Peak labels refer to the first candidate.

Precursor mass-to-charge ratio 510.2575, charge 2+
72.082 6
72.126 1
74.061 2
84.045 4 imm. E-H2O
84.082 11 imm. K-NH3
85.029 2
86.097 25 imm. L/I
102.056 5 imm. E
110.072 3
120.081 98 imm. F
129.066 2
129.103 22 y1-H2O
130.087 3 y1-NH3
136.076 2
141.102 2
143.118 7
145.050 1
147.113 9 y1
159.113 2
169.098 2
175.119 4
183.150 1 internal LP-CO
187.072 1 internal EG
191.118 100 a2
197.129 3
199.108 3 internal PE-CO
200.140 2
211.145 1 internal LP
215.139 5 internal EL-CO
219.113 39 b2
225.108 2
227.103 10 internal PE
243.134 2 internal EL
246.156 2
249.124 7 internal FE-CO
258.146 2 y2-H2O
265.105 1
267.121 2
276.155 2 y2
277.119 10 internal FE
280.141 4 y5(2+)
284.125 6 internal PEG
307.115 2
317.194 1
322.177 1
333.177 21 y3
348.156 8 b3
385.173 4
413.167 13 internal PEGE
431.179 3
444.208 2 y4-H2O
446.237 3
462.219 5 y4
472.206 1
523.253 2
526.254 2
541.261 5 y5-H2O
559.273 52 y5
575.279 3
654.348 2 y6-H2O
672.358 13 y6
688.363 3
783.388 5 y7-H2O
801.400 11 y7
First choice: AFELPEGEK, 0.99
Modifications: none; Formula: C46H70N10O16; Calculated mass: 1018.4971 Da; Mass error: +3.3 ppm; Bond coverage: 7 of 8; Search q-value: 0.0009; From protein: Alginate export domain-containing protein (NITMOv2_4425, A0A0K2GIM6); Position in protein: 36-44; Species: Nitrospira moscoviensis; Termini: one end was not made by the enzyme

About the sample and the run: Source species: Nitrospira moscoviensis. The sample: strain: M-1; genome: NZ_CP011801.1; material: cells; medium: NOB mineral salts medium with nitrite; setting: membrane bioreactor, steady state; extract: membrane protein fraction (DDM solubilised). Enzymatic digestion was performed using trypsin. Instrument used: Q Exactive.